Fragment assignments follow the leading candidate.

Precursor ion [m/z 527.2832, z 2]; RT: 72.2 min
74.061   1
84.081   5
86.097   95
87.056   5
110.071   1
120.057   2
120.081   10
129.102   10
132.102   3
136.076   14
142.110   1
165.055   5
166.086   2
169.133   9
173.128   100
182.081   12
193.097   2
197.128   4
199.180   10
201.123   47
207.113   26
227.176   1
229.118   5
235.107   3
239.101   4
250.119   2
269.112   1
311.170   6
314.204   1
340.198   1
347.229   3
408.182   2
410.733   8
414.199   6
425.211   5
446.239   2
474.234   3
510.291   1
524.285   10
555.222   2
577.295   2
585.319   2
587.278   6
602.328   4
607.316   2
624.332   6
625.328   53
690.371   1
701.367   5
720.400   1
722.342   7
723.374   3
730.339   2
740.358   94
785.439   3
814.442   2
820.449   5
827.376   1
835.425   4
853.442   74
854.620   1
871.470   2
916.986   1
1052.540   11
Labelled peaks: 182.081 -> y1 +Y, 269.112 -> y2 +S, 425.211 -> y3 +R, 524.285 -> y4 +V, 625.328 -> y5 +T, 740.358 -> y6 +D, 853.442 -> y7 +I, 201.123 -> b2 +SL, 314.204 -> b3 +I, 785.439 -> b7, 408.182 -> y3-NH3, 607.316 -> y5-H2O, 722.342 -> y6-H2O, 835.425 -> y7-H2O, 173.128 -> a2, 199.180 -> internal-LI-CO, 227.176 -> internal-LI, 229.118 -> internal-ID, 74.061 -> imm T, 86.097 -> imm L/I, 136.076 -> imm Y
Putative peptide: SLIDTVRSY
Certainty: 0.99
Could also be: nothing close
Modified residues: none; Mass error: +1.5 ppm; Intensity explained: 74%; Bonds covered: 7 of 8; Taxon: Homo sapiens; Precursor neutral mass: 1052.552 Da

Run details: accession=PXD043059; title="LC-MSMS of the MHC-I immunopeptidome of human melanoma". The sample originates from Homo sapiens. No protease was added before measurement. MS used: orbitrap.